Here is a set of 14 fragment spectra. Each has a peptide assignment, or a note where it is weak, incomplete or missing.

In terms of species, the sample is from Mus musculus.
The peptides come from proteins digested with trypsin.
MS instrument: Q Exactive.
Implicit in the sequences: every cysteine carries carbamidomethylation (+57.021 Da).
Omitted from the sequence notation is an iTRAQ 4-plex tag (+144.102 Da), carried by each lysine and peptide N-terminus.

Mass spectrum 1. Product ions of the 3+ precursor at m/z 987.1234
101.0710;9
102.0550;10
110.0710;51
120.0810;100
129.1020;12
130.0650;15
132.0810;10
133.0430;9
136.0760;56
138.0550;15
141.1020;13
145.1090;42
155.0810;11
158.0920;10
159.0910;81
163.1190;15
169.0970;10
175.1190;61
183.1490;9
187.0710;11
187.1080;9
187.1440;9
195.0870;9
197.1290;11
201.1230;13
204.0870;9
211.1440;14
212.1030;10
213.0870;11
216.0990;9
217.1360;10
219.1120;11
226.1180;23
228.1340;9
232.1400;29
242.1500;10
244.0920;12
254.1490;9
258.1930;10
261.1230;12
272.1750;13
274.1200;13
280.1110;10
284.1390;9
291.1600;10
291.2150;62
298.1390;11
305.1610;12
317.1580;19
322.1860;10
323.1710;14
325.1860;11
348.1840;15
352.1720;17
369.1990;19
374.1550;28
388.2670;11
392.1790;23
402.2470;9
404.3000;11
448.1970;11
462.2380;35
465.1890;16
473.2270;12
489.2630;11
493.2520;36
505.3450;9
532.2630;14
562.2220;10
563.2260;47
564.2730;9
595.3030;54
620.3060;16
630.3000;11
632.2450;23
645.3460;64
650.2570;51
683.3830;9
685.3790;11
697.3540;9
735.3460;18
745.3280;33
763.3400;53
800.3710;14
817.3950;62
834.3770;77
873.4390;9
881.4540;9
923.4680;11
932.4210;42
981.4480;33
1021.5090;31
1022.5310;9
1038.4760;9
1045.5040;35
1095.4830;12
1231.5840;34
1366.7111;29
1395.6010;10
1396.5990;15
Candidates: {"GDMDSLAFGGGGGEFALWLDGDLYHGR via the M+2 peak": "very strong"}
Backbone bonds with an ion: 19 of 26
Neutral mass: 2958.348 Da (M+2 peak)
Fragment matches:
102.06	E immonium
110.07	H immonium
120.08	F immonium
136.08	Y immonium
145.11	tag ion
158.09	y1-NH3
159.09	W immonium
175.12	y1
187.07	internal GE
195.09	internal HG
201.12	internal SL
219.11	internal AF
232.14	y2
244.09	internal GGE
317.16	b2
352.17	y3-NH3
369.20	y3
392.18	internal DLY
448.20	b3
532.26	y4
563.23	b4
632.25	b5-H2O
645.35	y5
650.26	b5
735.35	a6
745.33	b6-H2O
763.34	b6
800.37	y7-NH3
817.40	y7
834.38	b7
932.42	y8
981.45	b8
1038.48	b9
1045.50	y9
1095.48	b10
1231.58	y10
1395.60	b14
1396.60	b14 13C

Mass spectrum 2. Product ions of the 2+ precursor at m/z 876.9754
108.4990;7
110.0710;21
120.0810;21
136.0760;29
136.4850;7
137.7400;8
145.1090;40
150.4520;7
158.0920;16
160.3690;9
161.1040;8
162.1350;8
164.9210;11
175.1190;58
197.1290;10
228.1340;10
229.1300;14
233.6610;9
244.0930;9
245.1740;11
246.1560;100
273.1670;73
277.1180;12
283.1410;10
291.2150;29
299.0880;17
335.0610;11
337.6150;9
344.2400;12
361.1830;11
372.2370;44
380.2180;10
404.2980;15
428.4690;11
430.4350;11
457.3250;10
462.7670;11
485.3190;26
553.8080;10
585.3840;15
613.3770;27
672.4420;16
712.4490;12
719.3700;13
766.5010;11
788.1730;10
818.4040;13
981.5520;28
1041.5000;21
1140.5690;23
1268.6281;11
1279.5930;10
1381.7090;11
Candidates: {"QVLQVFELYQN(+0.98)AR": "very strong"}
Backbone bonds with an ion: 8 of 12
Neutral mass: 1751.936 Da
Fragment matches:
120.08	F immonium
136.08	Y immonium
145.11	tag ion
158.09	y1-NH3
175.12	y1
228.13	internal QV
229.13	y2-NH3
244.09	internal QN(+0.98)
245.17	a1
246.16	y2
273.17	b1
277.12	internal FE
344.24	a2
361.18	y3
372.24	b2
457.33	a3
485.32	b3
585.38	a4
613.38	b4
712.45	b5
1041.50	y8
1140.57	y9
1268.63	y10
1381.71	y11

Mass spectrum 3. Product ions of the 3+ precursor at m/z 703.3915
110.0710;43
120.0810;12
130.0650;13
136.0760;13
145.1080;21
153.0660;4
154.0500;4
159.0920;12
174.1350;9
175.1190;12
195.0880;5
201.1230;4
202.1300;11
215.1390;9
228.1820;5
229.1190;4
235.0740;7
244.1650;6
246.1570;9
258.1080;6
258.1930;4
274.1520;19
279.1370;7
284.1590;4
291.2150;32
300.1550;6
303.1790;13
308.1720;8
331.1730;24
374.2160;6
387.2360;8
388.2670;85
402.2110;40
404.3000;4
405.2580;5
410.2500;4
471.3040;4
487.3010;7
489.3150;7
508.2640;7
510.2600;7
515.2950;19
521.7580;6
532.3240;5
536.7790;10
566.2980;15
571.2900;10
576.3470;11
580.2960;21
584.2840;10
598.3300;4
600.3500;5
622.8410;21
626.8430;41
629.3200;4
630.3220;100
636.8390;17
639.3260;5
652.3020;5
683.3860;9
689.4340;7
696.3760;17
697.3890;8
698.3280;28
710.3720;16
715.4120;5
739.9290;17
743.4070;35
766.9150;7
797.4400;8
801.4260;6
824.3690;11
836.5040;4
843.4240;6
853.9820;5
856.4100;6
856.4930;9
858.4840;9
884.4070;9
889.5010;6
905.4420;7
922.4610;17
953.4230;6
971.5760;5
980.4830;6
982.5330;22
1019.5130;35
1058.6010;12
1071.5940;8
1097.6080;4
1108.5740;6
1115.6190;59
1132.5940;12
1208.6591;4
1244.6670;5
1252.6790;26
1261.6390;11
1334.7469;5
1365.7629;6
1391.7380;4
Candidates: no peptide assigned
Neutral mass: 2107.153 Da

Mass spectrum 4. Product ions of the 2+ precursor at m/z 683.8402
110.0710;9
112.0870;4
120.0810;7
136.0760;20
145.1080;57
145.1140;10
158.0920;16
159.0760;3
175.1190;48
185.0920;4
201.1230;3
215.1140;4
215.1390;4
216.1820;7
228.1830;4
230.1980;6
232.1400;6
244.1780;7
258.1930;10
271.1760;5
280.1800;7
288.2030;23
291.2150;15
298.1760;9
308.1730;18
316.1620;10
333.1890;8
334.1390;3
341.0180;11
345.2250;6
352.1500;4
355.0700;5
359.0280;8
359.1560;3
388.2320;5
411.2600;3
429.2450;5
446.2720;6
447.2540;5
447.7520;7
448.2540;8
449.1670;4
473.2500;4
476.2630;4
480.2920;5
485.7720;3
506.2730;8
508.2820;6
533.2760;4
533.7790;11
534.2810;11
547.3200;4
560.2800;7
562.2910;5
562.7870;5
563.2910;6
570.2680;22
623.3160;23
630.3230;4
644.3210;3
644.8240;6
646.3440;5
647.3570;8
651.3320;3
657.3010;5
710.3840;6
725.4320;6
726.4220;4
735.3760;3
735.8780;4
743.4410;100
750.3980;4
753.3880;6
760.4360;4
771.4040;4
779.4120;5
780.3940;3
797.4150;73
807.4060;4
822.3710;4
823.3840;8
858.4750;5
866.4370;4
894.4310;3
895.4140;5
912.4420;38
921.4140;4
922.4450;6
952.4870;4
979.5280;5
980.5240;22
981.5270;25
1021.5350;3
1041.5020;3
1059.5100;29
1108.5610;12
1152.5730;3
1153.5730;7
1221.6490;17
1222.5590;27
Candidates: {"YFN(+0.98)SYTLTGR": "very strong"}
Backbone bonds with an ion: 9 of 9
Neutral mass: 1365.666 Da
Fragment matches:
112.09	R-NH3 immonium
120.08	F immonium
136.08	Y immonium
145.11	tag ion
158.09	y1-NH3
175.12	y1
215.11	y2-NH3
232.14	y2
280.18	a1
308.17	b1
316.16	y3-NH3
333.19	y3
334.14	internal SYT-H2O
352.15	internal SYT
429.25	y4-NH3
446.27	y4
547.32	y5
570.27	b3
657.30	b4
710.38	y6
779.41	y7-H2O
780.39	y7-NH3
797.42	y7
894.43	y8-H2O
895.41	y8-NH3
912.44	y8
921.41	b6
1041.50	y9-H2O
1059.51	y9

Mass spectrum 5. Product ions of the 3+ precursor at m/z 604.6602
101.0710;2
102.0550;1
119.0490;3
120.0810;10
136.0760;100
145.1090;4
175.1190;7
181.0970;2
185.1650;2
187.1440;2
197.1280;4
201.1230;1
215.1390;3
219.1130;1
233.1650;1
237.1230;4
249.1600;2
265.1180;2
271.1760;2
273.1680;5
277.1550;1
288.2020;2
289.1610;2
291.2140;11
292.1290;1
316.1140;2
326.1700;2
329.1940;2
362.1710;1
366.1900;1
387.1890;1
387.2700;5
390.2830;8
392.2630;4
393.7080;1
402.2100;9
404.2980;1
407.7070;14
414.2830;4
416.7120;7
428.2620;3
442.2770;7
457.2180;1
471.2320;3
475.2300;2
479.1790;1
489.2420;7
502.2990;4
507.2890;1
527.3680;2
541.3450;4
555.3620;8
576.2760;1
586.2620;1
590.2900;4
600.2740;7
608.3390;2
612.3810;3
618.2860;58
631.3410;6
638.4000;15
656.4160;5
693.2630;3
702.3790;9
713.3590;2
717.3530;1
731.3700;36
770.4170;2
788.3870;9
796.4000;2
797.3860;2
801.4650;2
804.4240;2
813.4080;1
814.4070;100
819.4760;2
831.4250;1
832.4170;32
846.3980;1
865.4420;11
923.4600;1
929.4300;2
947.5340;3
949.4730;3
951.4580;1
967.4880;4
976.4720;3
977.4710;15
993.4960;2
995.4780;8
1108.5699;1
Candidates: {"PSILTYQYAEDVIR": "very strong"}
Backbone bonds with an ion: 12 of 13
Neutral mass: 1810.959 Da
Fragment matches:
101.07	Q immonium
102.06	E immonium
136.08	Y immonium
145.11	tag ion
175.12	y1
271.18	y2-NH3
288.20	y2
316.11	internal AED
329.19	b2
387.27	y3
414.28	a3
442.28	b3
479.18	internal YAED
502.30	y4
527.37	a4
555.36	b4
631.34	y5
638.40	b5-H2O
656.42	b5
702.38	y6
801.47	b6-H2O
819.48	b6
865.44	y7
947.53	b7
976.47	y8-NH3
993.50	y8

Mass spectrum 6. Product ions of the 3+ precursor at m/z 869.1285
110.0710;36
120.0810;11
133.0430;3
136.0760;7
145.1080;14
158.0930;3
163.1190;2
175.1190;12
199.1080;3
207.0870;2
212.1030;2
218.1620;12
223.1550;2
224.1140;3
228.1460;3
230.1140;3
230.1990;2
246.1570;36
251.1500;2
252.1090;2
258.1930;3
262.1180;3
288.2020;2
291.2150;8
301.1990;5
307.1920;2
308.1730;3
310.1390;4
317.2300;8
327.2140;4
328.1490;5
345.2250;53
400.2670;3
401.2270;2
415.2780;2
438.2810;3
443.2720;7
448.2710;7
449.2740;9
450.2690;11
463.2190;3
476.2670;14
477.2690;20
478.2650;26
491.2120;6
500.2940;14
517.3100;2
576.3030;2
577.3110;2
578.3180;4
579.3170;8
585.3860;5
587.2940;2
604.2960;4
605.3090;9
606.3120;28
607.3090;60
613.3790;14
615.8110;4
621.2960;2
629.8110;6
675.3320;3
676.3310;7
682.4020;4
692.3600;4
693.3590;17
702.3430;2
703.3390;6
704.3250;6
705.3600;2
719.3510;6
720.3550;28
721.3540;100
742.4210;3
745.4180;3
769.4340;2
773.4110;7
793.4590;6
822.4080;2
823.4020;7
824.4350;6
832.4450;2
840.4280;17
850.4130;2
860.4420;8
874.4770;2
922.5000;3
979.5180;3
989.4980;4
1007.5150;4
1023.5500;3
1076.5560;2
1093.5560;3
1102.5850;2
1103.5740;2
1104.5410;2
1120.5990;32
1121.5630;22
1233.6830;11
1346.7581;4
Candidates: {"LGQGLCSFNHLLPTEYIQTLR via the M+1 peak": "very strong"}
Backbone bonds with an ion: 17 of 20
Neutral mass: 2604.364 Da (M+1 peak)
Fragment matches:
110.07	H immonium
120.08	F immonium
133.04	C(cam) immonium
136.08	Y immonium
145.11	tag ion
158.09	y1-NH3
175.12	y1
230.20	a1
258.19	b1
288.20	y2
307.19	y5-NH3 2+
310.14	internal PTE-H2O
328.15	internal PTE
415.28	a3
443.27	b3
491.21	internal PTEY
500.29	b4
517.31	y4
585.39	a5
604.30	internal PTEYI
613.38	b5
621.30	b10-NH3 2+
629.81	b10 2+
742.42	y12 2+
745.42	a6
773.41	b6
793.46	y6
832.45	a7
860.44	b7
922.50	y7
979.52	a8
989.50	b8-H2O
1007.52	b8
1023.55	y8
1093.56	a9
1102.59	y9-H2O
1103.57	y9-NH3
1104.54	b9-NH3
1120.60	y9
1121.56	b9
1233.68	y10
1346.76	y11

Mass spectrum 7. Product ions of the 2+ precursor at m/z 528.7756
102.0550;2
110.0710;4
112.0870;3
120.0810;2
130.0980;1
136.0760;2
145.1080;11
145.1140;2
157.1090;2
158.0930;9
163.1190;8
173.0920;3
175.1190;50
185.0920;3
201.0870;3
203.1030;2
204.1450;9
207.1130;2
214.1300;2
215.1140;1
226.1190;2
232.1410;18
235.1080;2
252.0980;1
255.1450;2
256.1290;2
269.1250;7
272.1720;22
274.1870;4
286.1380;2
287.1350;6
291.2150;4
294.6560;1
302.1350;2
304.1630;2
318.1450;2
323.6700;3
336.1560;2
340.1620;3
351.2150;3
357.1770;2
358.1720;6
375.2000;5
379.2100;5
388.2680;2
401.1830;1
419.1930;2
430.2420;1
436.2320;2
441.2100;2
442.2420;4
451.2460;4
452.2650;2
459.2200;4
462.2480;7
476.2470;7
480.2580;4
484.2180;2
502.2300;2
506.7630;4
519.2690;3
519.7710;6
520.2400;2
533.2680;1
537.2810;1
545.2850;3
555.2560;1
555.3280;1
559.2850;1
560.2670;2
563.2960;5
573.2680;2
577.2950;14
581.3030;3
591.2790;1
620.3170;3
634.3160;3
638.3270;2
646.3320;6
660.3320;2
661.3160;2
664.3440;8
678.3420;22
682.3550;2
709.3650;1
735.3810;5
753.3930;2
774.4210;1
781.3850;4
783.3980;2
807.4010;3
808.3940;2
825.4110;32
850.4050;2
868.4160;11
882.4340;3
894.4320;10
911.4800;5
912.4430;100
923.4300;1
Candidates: {"SFTTTAER": "very strong"}
Backbone bonds with an ion: 7 of 7
Neutral mass: 1055.537 Da
Fragment matches:
102.06	E immonium
112.09	R-NH3 immonium
120.08	F immonium
145.11	tag ion
157.11	y1-H2O
158.09	y1-NH3
173.09	internal TA
175.12	y1
185.09	internal TT-H2O
201.09	internal AE
203.10	internal TT
204.15	a1
232.14	b1
287.14	y2-NH3
302.14	internal TAE
304.16	y2
351.22	a2
358.17	y3-NH3
375.20	y3
379.21	b2
452.27	a3
459.22	y4-NH3
462.25	b3-H2O
476.25	y4
480.26	b3
519.77	p-H2O 2+
559.29	y5-H2O
560.27	y5-NH3
563.30	b4-H2O
577.30	y5
581.30	b4
660.33	y6-H2O
661.32	y6-NH3
664.34	b5-H2O
678.34	y6
682.36	b5
735.38	b6-H2O
753.39	b6
807.40	y7-H2O
825.41	y7
882.43	b7

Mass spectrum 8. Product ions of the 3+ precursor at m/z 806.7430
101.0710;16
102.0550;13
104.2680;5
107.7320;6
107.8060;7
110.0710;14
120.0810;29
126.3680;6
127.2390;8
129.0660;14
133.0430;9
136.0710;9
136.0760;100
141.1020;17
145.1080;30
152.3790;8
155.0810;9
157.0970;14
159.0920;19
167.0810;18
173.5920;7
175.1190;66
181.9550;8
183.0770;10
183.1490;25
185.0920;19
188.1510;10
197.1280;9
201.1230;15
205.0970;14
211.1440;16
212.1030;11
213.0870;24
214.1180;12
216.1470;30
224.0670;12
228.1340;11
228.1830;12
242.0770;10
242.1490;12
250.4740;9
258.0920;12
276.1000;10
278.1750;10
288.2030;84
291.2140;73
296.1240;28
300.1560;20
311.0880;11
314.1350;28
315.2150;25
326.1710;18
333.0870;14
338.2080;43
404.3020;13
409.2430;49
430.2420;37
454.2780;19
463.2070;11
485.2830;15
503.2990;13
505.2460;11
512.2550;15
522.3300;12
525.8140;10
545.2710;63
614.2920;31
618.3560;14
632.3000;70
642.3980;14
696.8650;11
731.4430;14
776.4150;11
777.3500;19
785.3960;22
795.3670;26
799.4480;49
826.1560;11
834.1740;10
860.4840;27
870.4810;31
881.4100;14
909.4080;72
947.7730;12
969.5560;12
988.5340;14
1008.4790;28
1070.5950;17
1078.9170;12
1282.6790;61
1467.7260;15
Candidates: {"AVDDSYNVQPDTVAPIWN(+0.98)LR": "very strong"}
Backbone bonds with an ion: 15 of 19
Neutral mass: 2417.207 Da
Fragment matches:
101.07	Q immonium
136.08	Y immonium
145.11	tag ion
159.09	W immonium
175.12	y1
183.15	internal PI-CO
185.09	internal PD-CO
188.15	a1
201.12	internal TV
211.14	internal PI
213.09	internal PD
214.12	internal NV
216.15	b1
228.13	internal VQ
288.20	y2
296.12	internal PDT-H2O
314.14	internal PDT
315.22	b2
430.24	b3
485.28	y8 2+
545.27	b4
614.29	b5-H2O
632.30	b5
696.87	y12-H2O 2+
777.35	b6-H2O
795.37	b6
799.45	y6
870.48	y7
881.41	a7
909.41	b7
969.56	y8
1008.48	b8
1070.60	y9
1282.68	y11

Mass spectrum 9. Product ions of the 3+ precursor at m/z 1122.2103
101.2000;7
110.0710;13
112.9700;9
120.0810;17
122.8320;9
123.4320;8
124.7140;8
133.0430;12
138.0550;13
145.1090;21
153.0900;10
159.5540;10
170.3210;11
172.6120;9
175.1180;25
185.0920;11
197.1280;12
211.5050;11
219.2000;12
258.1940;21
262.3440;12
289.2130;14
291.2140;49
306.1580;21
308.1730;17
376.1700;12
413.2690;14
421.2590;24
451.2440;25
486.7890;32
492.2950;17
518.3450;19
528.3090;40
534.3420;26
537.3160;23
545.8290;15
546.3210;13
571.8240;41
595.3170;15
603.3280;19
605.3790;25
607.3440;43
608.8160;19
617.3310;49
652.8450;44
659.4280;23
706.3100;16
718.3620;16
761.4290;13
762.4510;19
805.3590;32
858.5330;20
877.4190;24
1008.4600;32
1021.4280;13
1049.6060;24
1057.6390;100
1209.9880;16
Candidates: {"LKEAQNTCAMLTTFNEVDMSNIQEMR via the M+2 peak": "strong"}
Backbone bonds with an ion: 12 of 25
Neutral mass: 3363.609 Da (M+2 peak)
Fragment matches:
120.08	F immonium
133.04	C(cam) immonium
145.11	tag ion
175.12	y1
258.19	b1
306.16	y2
421.26	b5-NH3 2+
486.79	b6 2+
528.31	b7-H2O 2+
537.32	b7 2+
608.82	b8-NH3 2+
617.33	b8 2+
652.85	b9 2+
659.43	b3
718.36	b10 2+
858.53	b5
877.42	y7
1008.46	y8

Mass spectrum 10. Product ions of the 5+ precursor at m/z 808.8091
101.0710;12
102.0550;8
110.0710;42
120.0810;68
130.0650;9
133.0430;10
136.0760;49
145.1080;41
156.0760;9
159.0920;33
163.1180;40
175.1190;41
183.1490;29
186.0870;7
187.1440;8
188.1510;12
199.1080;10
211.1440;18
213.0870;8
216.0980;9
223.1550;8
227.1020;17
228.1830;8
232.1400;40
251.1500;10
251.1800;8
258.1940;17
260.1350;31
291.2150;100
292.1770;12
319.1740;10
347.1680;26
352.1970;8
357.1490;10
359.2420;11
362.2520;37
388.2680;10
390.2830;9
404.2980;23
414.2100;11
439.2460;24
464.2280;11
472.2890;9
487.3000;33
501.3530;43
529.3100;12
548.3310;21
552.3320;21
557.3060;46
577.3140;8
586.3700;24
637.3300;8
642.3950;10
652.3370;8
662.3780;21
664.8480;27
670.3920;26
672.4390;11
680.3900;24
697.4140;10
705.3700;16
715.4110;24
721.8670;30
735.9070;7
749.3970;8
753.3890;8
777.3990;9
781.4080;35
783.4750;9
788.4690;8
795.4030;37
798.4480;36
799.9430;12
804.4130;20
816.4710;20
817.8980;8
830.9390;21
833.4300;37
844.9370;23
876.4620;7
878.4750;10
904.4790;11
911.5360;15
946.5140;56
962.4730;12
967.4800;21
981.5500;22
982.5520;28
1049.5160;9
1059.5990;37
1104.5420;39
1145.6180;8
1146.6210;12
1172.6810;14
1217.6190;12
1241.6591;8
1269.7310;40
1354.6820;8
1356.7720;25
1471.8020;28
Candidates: {"TLQVETLVQPPESCTESAAIGDTLHIHYTGSLVDGR via the M+1 peak": "strong"}
Backbone bonds with an ion: 14 of 35
Neutral mass: 4039.009 Da (M+1 peak)
Fragment matches:
101.07	Q immonium
102.06	E immonium
110.07	H immonium
133.04	C(cam) immonium
136.08	Y immonium
145.11	tag ion
175.12	y1
232.14	y2
347.17	y3
352.20	y7 2+
359.24	b2
487.30	b3
586.37	b4
715.41	b5
788.47	a6
798.45	b6-H2O
804.41	y8
816.47	b6
833.43	y15-H2O 2+
911.54	b7-H2O
967.48	y9
1104.54	y10
1217.62	y11
1354.68	y12

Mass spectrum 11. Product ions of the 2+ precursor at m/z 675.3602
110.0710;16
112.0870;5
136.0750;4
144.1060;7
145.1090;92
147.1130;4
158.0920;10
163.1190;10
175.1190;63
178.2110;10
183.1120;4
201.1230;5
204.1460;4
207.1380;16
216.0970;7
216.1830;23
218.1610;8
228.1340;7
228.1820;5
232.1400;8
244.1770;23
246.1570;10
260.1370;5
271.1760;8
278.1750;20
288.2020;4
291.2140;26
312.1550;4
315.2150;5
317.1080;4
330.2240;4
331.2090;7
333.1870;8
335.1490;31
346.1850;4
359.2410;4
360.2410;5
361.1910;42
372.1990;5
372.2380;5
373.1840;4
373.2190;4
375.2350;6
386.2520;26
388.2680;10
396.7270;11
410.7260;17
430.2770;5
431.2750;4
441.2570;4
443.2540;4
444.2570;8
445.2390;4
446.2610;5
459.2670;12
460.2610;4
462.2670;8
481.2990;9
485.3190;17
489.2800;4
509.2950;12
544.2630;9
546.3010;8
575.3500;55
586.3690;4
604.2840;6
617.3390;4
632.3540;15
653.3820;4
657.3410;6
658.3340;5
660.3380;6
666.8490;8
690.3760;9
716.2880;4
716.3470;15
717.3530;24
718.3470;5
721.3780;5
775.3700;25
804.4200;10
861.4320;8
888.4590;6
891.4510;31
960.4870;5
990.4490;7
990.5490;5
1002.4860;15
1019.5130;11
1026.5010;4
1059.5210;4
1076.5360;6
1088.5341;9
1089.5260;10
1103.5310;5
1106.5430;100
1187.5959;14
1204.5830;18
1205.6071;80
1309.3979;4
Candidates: {"VSQSNDLSSLR": "very strong"}
Backbone bonds with an ion: 10 of 10
Neutral mass: 1348.706 Da
Fragment matches:
112.09	R-NH3 immonium
145.11	tag ion
158.09	y1-NH3
175.12	y1
216.18	a1
244.18	b1
271.18	y2-NH3
288.20	y2
317.11	internal SND
331.21	b2
375.24	y3
431.28	a3
441.26	b3-H2O
444.26	y4-H2O
445.24	y4-NH3
459.27	b3
462.27	y4
546.30	b4
575.35	y5
660.34	b5
666.85	p-NH3 2+
690.38	y6
775.37	b6
804.42	y7
888.46	b7
891.45	y8
1002.49	y9-NH3
1019.51	y9
1088.53	y10-H2O
1089.53	y10-NH3
1106.54	y10

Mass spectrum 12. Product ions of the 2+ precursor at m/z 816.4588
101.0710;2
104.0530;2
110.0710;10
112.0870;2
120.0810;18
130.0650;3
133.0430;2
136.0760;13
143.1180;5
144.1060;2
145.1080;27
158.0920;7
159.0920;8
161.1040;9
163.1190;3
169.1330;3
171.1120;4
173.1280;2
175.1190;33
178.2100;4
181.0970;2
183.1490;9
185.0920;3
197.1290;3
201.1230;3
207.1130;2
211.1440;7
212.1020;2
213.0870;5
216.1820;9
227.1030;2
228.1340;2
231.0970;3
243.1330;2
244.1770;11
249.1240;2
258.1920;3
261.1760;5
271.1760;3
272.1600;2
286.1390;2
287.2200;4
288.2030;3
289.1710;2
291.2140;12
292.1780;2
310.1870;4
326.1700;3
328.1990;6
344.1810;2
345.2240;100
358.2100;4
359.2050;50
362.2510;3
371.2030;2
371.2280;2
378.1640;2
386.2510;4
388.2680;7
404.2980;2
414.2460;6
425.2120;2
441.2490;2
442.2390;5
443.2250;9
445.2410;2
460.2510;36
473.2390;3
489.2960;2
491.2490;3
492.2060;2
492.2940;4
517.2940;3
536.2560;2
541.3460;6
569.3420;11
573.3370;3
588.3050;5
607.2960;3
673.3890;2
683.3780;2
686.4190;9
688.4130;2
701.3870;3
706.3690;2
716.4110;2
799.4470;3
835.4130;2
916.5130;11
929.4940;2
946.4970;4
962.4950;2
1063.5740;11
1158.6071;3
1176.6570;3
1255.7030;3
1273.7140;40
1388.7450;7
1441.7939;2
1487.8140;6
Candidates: {"VDPLFTELLN(+0.98)GIR": "very strong"}
Backbone bonds with an ion: 11 of 12
Neutral mass: 1630.903 Da
Fragment matches:
112.09	R-NH3 immonium
120.08	F immonium
143.12	internal GI-CO
145.11	tag ion
158.09	y1-NH3
171.11	internal GI
175.12	y1
183.15	internal PL-CO
185.09	internal DP-CO
211.14	internal PL
213.09	internal DP
216.18	a1
231.10	internal TE
243.13	internal EL
244.18	b1
249.12	internal FT
271.18	y2-NH3
286.14	internal LN(+0.98)G
288.20	y2
326.17	internal DPL
328.20	y3-NH3
344.18	internal TEL
345.22	y3
358.21	internal PLF
359.21	b2
378.16	internal FTE
442.24	y4-H2O
443.23	y4-NH3
460.25	y4
473.24	internal DPLF
491.25	internal LFTE
541.35	a4
569.34	b4
573.34	y5
588.31	internal PLFTE
686.42	y6
688.41	a5
701.39	internal PLFTEL
716.41	b5
799.45	b6-H2O
916.51	y8
946.50	b7
1063.57	y9
1176.66	y10
1255.70	y11-H2O
1273.71	y11
1388.75	y12

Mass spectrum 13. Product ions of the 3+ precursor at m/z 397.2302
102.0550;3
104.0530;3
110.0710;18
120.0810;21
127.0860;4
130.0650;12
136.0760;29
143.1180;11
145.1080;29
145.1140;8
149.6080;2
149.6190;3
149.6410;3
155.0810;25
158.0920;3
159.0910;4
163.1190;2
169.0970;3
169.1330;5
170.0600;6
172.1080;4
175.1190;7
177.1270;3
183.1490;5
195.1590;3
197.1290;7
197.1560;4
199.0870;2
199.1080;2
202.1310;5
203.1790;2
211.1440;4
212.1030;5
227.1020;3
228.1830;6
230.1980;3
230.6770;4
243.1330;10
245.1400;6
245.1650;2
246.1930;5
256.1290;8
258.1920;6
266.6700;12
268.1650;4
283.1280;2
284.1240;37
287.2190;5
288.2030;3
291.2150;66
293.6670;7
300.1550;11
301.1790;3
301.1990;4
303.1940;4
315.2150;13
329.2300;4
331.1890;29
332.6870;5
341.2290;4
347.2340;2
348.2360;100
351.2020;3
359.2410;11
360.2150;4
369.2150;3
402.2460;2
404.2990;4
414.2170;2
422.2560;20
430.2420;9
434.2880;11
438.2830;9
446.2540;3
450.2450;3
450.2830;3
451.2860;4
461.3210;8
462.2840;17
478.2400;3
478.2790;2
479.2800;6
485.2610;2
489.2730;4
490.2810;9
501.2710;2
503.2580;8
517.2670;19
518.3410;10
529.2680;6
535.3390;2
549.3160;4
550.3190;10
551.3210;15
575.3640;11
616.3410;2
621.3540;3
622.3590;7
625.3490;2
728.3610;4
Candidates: {"WWPGGLGK via the M+1 peak": "very strong"}
Backbone bonds with an ion: 7 of 7
Neutral mass: 1188.669 Da (M+1 peak)
Fragment matches:
145.11	tag ion
159.09	W immonium
212.10	internal PGG
291.22	y1
303.19	a1
331.19	b1
348.24	y2
461.32	y3
489.27	a2
517.27	b2
518.34	y4
575.36	y5
728.36	b5

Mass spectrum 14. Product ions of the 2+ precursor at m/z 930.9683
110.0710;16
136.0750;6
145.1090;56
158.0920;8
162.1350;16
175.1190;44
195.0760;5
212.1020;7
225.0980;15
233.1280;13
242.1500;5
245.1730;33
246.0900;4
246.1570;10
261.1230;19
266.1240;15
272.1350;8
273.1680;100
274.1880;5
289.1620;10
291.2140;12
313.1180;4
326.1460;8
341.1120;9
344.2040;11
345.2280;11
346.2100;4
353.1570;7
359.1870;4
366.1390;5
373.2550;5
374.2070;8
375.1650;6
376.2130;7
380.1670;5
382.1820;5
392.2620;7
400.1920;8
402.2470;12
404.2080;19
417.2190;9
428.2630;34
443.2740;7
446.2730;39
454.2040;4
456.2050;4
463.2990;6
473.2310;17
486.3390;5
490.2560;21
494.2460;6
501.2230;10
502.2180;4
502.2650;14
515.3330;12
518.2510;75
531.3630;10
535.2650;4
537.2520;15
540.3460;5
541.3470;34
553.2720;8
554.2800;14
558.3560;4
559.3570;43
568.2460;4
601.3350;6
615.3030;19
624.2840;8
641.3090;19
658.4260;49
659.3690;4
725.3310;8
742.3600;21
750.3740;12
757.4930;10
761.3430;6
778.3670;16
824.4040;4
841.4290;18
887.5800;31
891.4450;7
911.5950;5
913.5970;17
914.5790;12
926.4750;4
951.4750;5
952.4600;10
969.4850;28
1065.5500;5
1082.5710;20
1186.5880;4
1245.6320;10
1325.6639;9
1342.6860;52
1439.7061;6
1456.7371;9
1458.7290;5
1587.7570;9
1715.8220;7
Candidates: {"QMNPYIQVTSHQNR via the M+1 peak": "very strong"}
Backbone bonds with an ion: 13 of 13
Neutral mass: 1859.922 Da (M+1 peak)
Fragment matches:
110.07	H immonium
136.08	Y immonium
145.11	tag ion
158.09	y1-NH3
175.12	y1
212.10	internal NP
225.10	internal SH
233.13	internal PY-CO
242.15	internal IQ
245.17	a1
246.09	internal MN
261.12	internal PY
266.12	internal HQ
272.14	y2-NH3
273.17	b1
289.16	y2
326.15	internal TSH
353.16	internal SHQ
374.21	internal PYI
375.17	internal NPY
376.21	a2
380.17	internal HQN
400.19	y3-NH3
404.21	b2
417.22	y3
454.20	internal TSHQ
490.26	a3
501.22	b3-NH3
502.27	internal PYIQ
518.25	b3
537.25	y4-NH3
554.28	y4
601.34	internal PYIQV
615.30	b4
624.28	y5-NH3
641.31	y5
725.33	y6-NH3
742.36	y6
750.37	a5
761.34	b5-NH3
778.37	b5
824.40	y7-NH3
841.43	y7
891.45	b6
951.48	y8-H2O
952.46	y8-NH3
969.49	y8
1065.55	y9-NH3
1082.57	y9
1245.63	y10
1325.66	y11-NH3
1342.69	y11
1439.71	y12-NH3
1456.74	y12
1587.76	y13